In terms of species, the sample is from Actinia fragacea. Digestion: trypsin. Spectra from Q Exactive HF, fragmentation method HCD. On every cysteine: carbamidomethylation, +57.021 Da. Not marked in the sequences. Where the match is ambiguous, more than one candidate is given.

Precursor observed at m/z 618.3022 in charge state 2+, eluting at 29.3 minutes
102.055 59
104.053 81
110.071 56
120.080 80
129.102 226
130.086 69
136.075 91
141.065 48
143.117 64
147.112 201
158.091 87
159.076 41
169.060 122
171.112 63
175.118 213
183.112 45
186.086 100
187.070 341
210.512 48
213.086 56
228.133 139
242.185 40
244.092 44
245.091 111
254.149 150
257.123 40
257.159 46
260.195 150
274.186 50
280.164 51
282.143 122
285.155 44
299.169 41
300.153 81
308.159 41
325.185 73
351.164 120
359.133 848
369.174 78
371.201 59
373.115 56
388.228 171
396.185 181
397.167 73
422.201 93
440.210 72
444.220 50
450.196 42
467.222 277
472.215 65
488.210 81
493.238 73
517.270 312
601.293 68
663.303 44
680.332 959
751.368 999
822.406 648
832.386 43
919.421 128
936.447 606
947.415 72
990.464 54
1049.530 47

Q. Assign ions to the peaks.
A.
102.055	a1
136.075	Y immonium
143.117	internal-GL-CO
158.091	y1-NH3
159.076	a2
169.060	b2-H2O
171.112	internal-GL
175.118	y1
186.086	internal-NA
187.070	b2
228.133	internal-LN
244.092	internal-EN
257.123	internal-NAA
257.159	y2-NH3
274.186	y2
282.143	b3-H2O
285.155	internal-GLN
299.169	internal-LNA
300.153	b3
371.201	y3-NH3
388.228	y3
396.185	b4-H2O
397.167	b4-NH3
467.222	b5-H2O
517.270	y4
663.303	y5-NH3
680.332	y5
751.368	y6
822.406	y7
919.421	y8-NH3
936.447	y8
1049.530	y9

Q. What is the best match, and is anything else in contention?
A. EGLNAAYENVR, probability 0.99

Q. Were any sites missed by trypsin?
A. None.

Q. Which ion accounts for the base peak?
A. For m/z 751.368, the assignment is y6: the last 6 residues (AYENVR), charge 1+.

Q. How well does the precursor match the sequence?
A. Compared with the calculated m/z (618.3044), the error amounts to -3.5 ppm.

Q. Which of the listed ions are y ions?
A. y1, y2, y3, y4, y5, y6, y7, y8 and y9.